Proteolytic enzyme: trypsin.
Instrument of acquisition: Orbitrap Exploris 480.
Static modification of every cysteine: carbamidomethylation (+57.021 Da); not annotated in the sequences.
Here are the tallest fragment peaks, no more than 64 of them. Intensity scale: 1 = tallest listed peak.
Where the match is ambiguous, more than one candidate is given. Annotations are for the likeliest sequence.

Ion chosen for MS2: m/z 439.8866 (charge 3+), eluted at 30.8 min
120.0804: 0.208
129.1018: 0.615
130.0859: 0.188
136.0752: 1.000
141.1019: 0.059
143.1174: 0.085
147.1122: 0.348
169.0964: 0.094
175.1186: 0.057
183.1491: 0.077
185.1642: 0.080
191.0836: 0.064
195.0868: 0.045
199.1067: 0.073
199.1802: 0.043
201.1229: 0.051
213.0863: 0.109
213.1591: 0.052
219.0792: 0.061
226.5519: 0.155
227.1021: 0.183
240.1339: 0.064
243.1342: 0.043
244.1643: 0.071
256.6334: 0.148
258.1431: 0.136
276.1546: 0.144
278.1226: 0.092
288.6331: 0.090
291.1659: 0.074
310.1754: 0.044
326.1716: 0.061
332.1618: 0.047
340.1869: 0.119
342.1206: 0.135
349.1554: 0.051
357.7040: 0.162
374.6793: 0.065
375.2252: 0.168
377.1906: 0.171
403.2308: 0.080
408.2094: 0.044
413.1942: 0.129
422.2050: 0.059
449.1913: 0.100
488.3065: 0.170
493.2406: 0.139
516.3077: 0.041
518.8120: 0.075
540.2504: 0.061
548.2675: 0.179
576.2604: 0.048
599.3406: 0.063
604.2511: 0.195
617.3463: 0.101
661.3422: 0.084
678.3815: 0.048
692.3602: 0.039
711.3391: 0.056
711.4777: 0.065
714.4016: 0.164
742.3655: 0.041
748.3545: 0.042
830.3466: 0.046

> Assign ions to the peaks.
y1 = 147.1122; y2 = 276.1546; y3 = 375.2252; y4 = 488.3065; y5 = 617.3463; y6 = 714.4016; y6(2+) = 357.7040; b3 = 342.1206; b5 = 604.2511; b7 = 830.3466; y1-H2O = 129.1018; y1-NH3 = 130.0859; y2-H2O = 258.1431; y5-H2O = 599.3406; b3-CH4SO = 278.1226; b4-CH4SO = 377.1906; b5-CH4SO = 540.2504; a5 = 576.2604; internal PEI = 340.1869; immonium Y = 136.0752

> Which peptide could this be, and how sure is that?
M[+15.9949]GHVYPEIVEK - almost certain

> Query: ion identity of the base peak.
Identity of m/z 136.0752: immonium Y - the immonium ion of tyrosine.

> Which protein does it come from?
Alanine--tRNA ligase (alaS, H9U9P0), residues 335 to 345.